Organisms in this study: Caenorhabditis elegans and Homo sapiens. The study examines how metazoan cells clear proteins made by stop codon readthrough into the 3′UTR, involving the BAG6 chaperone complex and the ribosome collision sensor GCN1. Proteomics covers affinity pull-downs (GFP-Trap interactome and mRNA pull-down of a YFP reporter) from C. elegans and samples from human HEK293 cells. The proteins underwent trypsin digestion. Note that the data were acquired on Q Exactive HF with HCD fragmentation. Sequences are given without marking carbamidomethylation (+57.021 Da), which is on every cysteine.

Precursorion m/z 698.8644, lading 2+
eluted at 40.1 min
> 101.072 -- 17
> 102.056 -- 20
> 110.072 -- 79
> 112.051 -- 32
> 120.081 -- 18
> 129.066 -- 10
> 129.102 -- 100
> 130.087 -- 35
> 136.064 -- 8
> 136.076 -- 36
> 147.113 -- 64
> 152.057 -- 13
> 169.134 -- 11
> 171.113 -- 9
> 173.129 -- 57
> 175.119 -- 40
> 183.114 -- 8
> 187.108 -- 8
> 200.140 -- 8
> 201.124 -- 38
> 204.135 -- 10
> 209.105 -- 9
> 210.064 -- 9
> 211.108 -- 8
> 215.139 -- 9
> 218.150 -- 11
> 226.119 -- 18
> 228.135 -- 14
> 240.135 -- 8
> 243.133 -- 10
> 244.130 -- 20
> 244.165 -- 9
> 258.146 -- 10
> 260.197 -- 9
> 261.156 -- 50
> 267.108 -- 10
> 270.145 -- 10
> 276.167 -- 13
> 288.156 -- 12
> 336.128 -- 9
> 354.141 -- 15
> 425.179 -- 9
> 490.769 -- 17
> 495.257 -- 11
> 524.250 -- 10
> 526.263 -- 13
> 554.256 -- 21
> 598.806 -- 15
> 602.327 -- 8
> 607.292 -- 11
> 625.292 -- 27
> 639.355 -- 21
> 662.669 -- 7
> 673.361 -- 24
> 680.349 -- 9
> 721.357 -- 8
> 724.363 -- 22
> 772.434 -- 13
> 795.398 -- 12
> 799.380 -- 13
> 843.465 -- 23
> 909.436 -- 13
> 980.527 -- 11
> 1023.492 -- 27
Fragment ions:
147.113	y1 +K
261.156	y2 +N
602.327	y5 +NNL
673.361	y6 +A
772.434	y7 +V
843.465	y8 +A
980.527	y9 +H
490.769	y9 2+
598.806	y11 2+ +SE
201.124	b2 +SL
288.156	b3 +S
554.256	b5 +EH
625.292	b6 +A
724.363	b7 +V
795.398	b8 +A
909.436	b9 +N
1023.492	b10 +N
129.102	y1-H2O
130.087	y1-NH3
244.130	y2-NH3
183.114	b2-H2O
270.145	b3-H2O
607.292	b6-H2O
173.129	a2
526.263	a5
171.113	int AV
200.140	int NL-CO
209.105	int HA
228.135	int NL
267.108	int EH
336.128	int SEH-H2O
354.141	int SEH
425.179	int SEHA
102.056	immonium E
110.072	immonium H
Possible identities:
- SLSEHAVANNLNK (99%)
Modifications: none
Chemical formula: C58H97N19O21
Monoisotopic mass: 1395.7106 Da
Precursor error: +2.6 ppm
Share of listed intensity explained: 68%
Backbone bonds with an ion: 11 of 12
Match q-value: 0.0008
Stretches of unproven order: S1-L2